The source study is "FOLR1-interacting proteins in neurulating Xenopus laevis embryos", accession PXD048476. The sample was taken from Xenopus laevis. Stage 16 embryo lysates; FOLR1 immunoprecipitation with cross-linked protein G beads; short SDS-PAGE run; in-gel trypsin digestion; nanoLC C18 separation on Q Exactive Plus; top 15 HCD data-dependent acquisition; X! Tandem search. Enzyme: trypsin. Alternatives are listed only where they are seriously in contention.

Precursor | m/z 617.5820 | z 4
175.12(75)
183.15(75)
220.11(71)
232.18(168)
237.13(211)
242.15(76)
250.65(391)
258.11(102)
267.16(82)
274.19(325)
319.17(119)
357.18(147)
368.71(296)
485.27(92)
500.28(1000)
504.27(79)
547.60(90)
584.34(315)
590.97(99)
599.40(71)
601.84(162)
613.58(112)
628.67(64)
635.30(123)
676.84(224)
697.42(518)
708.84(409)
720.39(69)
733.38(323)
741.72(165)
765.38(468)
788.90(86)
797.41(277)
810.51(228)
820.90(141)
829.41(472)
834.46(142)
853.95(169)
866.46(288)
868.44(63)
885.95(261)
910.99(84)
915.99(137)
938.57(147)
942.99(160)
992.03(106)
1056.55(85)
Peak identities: y1 175.12, y2 274.19, y4 500.28, y4++ 250.65, y5++ 319.17, y6++ 368.71, y8++ 504.27, y10++ 635.30, y11++ 708.84, y12++ 765.38, y13++ 829.41, y14++ 885.95, y14+++ 590.97, y15+++ 628.67, y16++ 992.03, y17++ 1056.55, b4 485.27, b5 584.34, b6 697.42, b7 810.51, b8 938.57, b14++ 866.46, b15++ 915.99, y11-CH4SO++ 676.84, y12-CH4SO++ 733.38, y13-CH4SO++ 797.41, y13-NH3++ 820.90, y14-CH4SO++ 853.95, int VH 237.13, int LQ 242.15, int QE 258.11, int VQE 357.18
ID: KVQEVLLQLFM[Oxidation]DRDVHPEVR
Probability correct: 0.99
Other contenders: none in contention
Calculated mass: 2466.3053 Da; Intensity explained: 83%; Backbone bonds with an ion: 14 of 19; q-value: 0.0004; Measured neutral mass: 2466.299 Da